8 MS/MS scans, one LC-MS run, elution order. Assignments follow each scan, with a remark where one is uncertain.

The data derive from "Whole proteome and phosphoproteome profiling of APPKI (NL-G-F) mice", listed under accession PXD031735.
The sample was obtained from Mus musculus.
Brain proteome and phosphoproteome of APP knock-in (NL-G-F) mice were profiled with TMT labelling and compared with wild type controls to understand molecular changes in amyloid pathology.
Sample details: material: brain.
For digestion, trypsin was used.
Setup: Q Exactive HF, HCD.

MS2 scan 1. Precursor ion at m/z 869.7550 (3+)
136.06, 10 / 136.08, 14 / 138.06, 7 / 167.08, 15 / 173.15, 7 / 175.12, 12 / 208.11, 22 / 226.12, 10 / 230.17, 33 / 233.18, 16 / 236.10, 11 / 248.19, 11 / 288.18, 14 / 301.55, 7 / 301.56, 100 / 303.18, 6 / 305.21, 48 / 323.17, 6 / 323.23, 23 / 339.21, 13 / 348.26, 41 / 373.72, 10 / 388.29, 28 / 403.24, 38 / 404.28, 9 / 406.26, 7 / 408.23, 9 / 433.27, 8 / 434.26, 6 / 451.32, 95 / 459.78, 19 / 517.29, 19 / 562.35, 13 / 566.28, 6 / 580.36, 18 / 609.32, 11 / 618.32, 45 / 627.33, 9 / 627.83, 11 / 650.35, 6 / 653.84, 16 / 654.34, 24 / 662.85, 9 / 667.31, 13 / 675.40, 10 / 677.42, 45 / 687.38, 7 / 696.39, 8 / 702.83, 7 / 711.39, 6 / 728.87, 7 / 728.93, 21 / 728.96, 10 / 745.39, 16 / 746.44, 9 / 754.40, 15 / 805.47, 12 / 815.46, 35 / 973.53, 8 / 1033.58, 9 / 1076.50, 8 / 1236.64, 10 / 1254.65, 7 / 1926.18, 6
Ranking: {"(+304.21)-NRFT(+79.97)IDSDAISASS(+79.97)PEK(+304.21) selected as M+1": 0.95}
Source protein: Rho guanine nucleotide exchange factor TIAM1 (Tiam1, Q60610)
Fragment matches: b2²⁺ (288.18), whole tag (305.21), y3²⁺ (339.21), y4-H3PO4²⁺ (373.72), b4-H3PO4²⁺ (403.24), y1 (451.32), b5-H3PO4²⁺ (459.78), b6-H3PO4²⁺ (517.29), y2-H2O (562.35), b6²⁺ (566.28), y2 (580.36), b8-H3PO4²⁺ (618.32), b9-H3PO4²⁺ (653.84), b9-H3PO4²⁺ iso1 (654.34), b8²⁺ (667.31), y3 (677.42), b9²⁺ (702.83), y4-H3PO4 (746.44), b4-H3PO4 (805.47), b6-H3PO4 (1033.58)

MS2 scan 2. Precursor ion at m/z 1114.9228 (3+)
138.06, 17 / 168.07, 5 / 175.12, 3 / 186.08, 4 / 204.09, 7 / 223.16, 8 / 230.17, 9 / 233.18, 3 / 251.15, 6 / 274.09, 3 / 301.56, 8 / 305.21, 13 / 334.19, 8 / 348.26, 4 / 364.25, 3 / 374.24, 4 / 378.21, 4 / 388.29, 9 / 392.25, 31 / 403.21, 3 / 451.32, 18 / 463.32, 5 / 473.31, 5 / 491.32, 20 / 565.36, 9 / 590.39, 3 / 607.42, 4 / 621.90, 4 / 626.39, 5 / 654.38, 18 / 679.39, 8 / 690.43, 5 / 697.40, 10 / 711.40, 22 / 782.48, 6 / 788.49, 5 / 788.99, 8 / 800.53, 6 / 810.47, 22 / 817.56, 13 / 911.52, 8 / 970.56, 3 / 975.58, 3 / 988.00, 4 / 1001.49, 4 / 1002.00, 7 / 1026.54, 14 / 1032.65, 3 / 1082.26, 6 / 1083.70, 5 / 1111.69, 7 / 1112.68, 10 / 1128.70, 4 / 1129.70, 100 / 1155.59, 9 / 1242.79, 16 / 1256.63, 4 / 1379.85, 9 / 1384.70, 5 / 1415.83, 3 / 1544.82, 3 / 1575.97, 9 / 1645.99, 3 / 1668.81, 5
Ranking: {"(+304.21)-SVYGVTDETQSQS(+79.97)PVHIPSQPIRK(+304.21) selected as M+1": 0.85, "(+304.21)-SVYGVTDETQS(+79.97)QSPVHIPSQPIRK(+304.21) selected as M+1": 0.15}
The fragments leave the site open.
Source protein: Regulator of G-protein signaling 6 (Rgs6, Q9Z2H2)
Fragment matches (top candidate): int. HI-CO (223.16), int. HI (251.15), whole tag (305.21), int. PVH (334.19), a1 (364.25), b1 (392.25), y1 (451.32), a2 (463.32), b2 (491.32), y7²⁺ (565.36), y2-NH3 (590.39), y2 (607.42), y8²⁺ (621.90), a3 (626.39), b3 (654.38), int. PSQPIR (679.39), y9²⁺ (690.43), b4 (711.40), a5 (782.48), y11²⁺ (788.49), y11²⁺ iso1 (788.99), y4-NH3 (800.53), b5 (810.47), y4 (817.56), b6 (911.52), b16-H3PO4²⁺ (1001.49), b16-H3PO4²⁺ iso1 (1002.00), b7 (1026.54), y6 (1032.65), y7-H2O (1111.69), y7-NH3 (1112.68), y7 (1129.70), b8 (1155.59), y8 (1242.79), b9 (1256.63), y9 (1379.85), b10 (1384.70), y11 (1575.97), b13-H3PO4 (1668.81)

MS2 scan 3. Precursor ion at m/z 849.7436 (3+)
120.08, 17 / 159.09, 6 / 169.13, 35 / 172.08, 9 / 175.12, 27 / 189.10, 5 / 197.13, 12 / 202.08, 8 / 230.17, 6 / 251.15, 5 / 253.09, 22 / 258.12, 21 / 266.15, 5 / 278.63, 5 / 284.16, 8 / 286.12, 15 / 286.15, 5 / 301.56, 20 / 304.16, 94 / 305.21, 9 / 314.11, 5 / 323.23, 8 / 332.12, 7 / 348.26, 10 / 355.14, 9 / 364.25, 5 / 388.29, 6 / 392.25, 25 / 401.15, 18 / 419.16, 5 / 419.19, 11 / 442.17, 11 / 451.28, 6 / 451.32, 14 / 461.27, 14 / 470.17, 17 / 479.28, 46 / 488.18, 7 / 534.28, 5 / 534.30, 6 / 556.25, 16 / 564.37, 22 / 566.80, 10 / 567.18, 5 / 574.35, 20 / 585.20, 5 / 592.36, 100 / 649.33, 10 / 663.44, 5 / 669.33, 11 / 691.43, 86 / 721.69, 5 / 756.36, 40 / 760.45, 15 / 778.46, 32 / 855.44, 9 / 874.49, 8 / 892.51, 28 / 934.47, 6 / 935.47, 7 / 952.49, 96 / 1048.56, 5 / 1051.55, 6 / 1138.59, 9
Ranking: {"(+304.21)-SSIVSNSS(+79.97)FDSVPVSLHDER selected as M+1": 0.55, "(+304.21)-SSIVSNS(+79.97)SFDSVPVSLHDER selected as M+1": 0.40}
The fragments leave the site open.
Source protein: Rap guanine nucleotide exchange factor 2 (Rapgef2, Q8CHG7)
Fragment matches (top candidate): Imm-F (120.08), int. VP-CO (169.13), y1 (175.12), int. VP (197.13), int. SN (202.08), int. LH (251.15), int. HD (253.09), int. SVP-H2O (266.15), y4²⁺ (278.63), int. SVP (284.16), y2-H2O (286.15), y2 (304.16), whole tag (305.21), a1 (364.25), b1 (392.25), y3 (419.19), a2 (451.28), b2-H2O (461.27), b2 (479.28), int. PVSLH (534.30), y4 (556.25), a3 (564.37), b3-H2O (574.35), b3 (592.36), int. PVSLHD (649.33), a4 (663.44), y5 (669.33), b4 (691.43), y6 (756.36), b5-H2O (760.45), b5 (778.46), y7 (855.44), b6-H2O (874.49), b6 (892.51), y8-H2O (934.47), y8-NH3 (935.47), y8 (952.49), b8-H3PO4 (1048.56), y9 (1051.55), y10 (1138.59)

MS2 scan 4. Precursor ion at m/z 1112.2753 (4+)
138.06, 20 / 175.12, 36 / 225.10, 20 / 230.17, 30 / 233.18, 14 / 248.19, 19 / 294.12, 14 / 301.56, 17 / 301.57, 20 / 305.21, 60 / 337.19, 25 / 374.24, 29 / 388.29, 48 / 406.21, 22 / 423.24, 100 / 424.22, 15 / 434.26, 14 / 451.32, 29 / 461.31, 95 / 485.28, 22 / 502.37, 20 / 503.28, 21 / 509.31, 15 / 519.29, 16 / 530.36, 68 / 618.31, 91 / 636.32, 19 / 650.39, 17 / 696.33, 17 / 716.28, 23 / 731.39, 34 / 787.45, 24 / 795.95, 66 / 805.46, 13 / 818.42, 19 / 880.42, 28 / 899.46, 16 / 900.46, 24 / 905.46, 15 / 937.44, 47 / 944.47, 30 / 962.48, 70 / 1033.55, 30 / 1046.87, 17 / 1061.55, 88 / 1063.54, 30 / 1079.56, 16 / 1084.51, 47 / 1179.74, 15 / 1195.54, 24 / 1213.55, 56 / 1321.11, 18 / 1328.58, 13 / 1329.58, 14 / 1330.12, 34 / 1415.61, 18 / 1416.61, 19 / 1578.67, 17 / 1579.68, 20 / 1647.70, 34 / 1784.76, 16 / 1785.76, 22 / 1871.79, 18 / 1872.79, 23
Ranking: {"(+304.21)-S(+79.97)EDLSSGVPK(+304.21)PPAASILHSHS(+79.97)YSDEFGPSGTDFTR selected as M+2": 0.98}
Source protein: Ras/Rap GTPase-activating protein SynGAP (Syngap1, F6SEU4)
Fragment matches: y1 (175.12), int. HS (225.10), whole tag (305.21), int. PPAA (337.19), y3-NH3 (406.21), y3 (423.24), int. PPAAS (424.22), int. PK(+304.21)-CO (502.37), b2-H3PO4 (503.28), int. PK(+304.21) (530.36), b3-H3PO4 (618.31), y6 (696.33), b3 (716.28), b4-H3PO4 (731.39), b10-H3PO4²⁺ (795.95), b5-H3PO4 (818.42), y8 (880.42), b6-H3PO4 (905.46), y9 (937.44), b7-H3PO4 (962.48), b8-H3PO4 (1061.55), y10 (1084.51), y11-H2O (1195.54), y11 (1213.55), y12 (1328.58), y12 iso1 (1329.58), y13 (1415.61), y13 iso1 (1416.61), y14 (1578.67), y14 iso1 (1579.68), y15-H3PO4 (1647.70), y16-H3PO4 (1784.76), y16-H3PO4 iso1 (1785.76), y17-H3PO4 (1871.79), y17-H3PO4 iso1 (1872.79)

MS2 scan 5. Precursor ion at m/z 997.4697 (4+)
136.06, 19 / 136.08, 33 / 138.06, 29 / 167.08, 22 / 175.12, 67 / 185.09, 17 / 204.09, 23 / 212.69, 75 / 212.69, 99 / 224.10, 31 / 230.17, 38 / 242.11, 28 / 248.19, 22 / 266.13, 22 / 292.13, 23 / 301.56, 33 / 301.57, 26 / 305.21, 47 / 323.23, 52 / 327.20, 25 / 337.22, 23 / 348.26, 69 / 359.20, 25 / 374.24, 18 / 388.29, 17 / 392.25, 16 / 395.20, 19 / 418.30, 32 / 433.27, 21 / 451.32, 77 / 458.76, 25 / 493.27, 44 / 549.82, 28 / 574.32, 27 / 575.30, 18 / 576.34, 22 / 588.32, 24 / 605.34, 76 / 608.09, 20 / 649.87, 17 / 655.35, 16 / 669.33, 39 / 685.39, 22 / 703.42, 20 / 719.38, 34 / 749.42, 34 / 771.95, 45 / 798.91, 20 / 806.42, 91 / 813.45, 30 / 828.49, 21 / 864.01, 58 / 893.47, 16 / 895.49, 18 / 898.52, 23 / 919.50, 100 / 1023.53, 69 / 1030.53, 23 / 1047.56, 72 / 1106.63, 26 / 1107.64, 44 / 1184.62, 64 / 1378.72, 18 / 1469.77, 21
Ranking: {"(+304.21)-S(+79.97)AESVRS(+79.97)LLSAQQYQEM(+15.99)EGNLHQLSNPLGYR selected as M+1": 0.55, "(+304.21)-SAES(+79.97)VRS(+79.97)LLSAQQYQEM(+15.99)EGNLHQLSNPLGYR selected as M+1": 0.10, "(+304.21)-S(+79.97)AES(+79.97)VRSLLSAQQYQEM(+15.99)EGNLHQLSNPLGYR selected as M+1": 0.10, "(+304.21)-S(+79.97)AESVRSLLSAQQY(+79.97)QEM(+15.99)EGNLHQLSNPLGYR selected as M+1": 0.05}
The fragments leave the site open.
Fragment matches (top candidate): Imm-Y (136.08), y1 (175.12), whole tag (305.21), y3 (395.20), b6-H3PO4²⁺ (458.76), b3-H3PO4 (574.32), y5-NH3 (588.32), y5 (605.34), b9-H3PO4²⁺ (655.35), y6 (719.38), y7 (806.42), y8 (919.50), y9-NH3 (1030.53), y9 (1047.56), y10 (1184.62)

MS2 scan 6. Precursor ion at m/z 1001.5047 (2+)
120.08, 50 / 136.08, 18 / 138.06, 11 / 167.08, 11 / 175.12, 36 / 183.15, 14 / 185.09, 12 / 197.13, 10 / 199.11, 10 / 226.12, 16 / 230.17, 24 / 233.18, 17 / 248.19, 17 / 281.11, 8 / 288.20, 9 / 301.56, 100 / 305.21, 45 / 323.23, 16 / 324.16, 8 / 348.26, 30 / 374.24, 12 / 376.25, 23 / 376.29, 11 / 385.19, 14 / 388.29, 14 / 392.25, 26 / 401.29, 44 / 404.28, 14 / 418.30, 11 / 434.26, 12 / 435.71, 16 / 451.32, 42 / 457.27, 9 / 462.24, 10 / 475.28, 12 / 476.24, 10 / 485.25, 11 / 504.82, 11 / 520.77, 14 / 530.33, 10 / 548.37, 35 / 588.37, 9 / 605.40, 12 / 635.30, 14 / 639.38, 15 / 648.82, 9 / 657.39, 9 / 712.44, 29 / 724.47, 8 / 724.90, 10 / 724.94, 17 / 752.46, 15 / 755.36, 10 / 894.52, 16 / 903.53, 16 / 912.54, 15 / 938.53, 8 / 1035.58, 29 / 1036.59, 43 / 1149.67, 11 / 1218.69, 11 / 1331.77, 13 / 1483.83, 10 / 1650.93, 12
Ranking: {"(+304.21)-ST(+79.97)LS(+79.97)LPPEPVDIIR selected as M+1": 0.80, "(+304.21)-S(+79.97)TLS(+79.97)LPPEPVDIIR selected as M+1": 0.15}
The fragments leave the site open.
Source protein: Potassium voltage-gated channel subfamily B member 2 (Kcnb2, A6H8H5)
Fragment matches (top candidate): y1 (175.12), y2 (288.20), whole tag (305.21), b1 (392.25), y3 (401.29), b2-H3PO4 (475.28), b3-H3PO4 (588.37), y6 (712.44), b4-H3PO4 (755.36), y8 (938.53), y9 (1035.58), y9 iso1 (1036.59)

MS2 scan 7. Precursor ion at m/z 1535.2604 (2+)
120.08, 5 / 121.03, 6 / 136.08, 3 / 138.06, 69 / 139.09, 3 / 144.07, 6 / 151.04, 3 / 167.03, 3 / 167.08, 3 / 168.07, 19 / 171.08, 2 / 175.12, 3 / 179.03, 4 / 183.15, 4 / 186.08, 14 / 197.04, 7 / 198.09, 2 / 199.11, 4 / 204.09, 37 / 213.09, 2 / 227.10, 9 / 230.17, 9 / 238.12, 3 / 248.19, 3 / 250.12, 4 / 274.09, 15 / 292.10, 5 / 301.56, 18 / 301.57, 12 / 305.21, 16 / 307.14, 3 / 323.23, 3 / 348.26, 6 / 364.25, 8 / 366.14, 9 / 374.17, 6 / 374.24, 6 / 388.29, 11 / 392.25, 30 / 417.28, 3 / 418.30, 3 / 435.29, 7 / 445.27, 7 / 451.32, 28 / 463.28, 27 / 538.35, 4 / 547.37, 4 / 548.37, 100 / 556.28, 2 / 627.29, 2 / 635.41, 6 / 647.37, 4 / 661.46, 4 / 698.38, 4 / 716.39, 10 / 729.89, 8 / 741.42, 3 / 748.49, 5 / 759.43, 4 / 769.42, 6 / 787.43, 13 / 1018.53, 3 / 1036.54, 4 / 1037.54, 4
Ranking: {"(+304.21)-SAPSS(+79.97)APST(+79.97)PLSTDAPEFLSIPK(+304.21) selected as M+1": 0.20, "(+304.21)-SAPSS(+79.97)APSTPLST(+79.97)DAPEFLSIPK(+304.21) selected as M+1": 0.15, "(+304.21)-SAPSS(+79.97)APSTPLS(+79.97)TDAPEFLSIPK(+304.21) selected as M+1": 0.10, "(+304.21)-SAPSSAPST(+79.97)PLST(+79.97)DAPEFLSIPK(+304.21) selected as M+1": 0.05}
The fragments leave the site open.
Fragment matches (top candidate): Imm-F (120.08), whole tag (305.21), a1 (364.25), int. PEF (374.17), b1 (392.25), a2 (435.29), b2-H2O (445.27), y1 (451.32), b2 (463.28), y2 (548.37), b4 (647.37), y3 (661.46), b5-H3PO4 (716.39), y4 (748.49), b6-H3PO4 (787.43)

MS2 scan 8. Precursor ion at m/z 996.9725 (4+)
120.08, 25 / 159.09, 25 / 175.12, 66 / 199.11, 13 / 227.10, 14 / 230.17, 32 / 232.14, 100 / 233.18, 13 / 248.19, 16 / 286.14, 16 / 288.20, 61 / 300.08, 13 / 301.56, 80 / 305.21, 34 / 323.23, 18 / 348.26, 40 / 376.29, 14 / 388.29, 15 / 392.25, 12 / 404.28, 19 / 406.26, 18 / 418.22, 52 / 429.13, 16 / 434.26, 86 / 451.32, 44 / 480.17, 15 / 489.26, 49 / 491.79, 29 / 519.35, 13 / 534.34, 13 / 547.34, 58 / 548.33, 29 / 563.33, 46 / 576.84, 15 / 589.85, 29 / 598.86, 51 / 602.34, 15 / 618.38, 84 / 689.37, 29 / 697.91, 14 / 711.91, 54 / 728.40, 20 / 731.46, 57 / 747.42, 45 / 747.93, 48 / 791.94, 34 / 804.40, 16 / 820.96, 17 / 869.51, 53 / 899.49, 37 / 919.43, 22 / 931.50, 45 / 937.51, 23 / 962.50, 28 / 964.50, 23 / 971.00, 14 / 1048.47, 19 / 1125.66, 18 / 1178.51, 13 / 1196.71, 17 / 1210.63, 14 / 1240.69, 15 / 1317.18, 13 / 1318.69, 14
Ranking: {"(+304.21)-RPHSLSITPEAFDS(+79.97)DEELGDILEEDDSLAWGR selected as M+1": 0.90}
Source protein: Protein bassoon (Bsn, O88737)
Fragment matches: Imm-F (120.08), Imm-W (159.09), y1 (175.12), y2 (232.14), int. LGD (286.14), whole tag (305.21), y3 (418.22), y4 (489.26), b6²⁺ (491.79), b7²⁺ (548.33), b8-H2O²⁺ (589.85), b8²⁺ (598.86), y5 (602.34), y6 (689.37), b10²⁺ (711.91), b11²⁺ (747.42), b11²⁺ iso1 (747.93), y7 (804.40), b12²⁺ (820.96), y8 (919.43), y9 (1048.47), b8 (1196.71)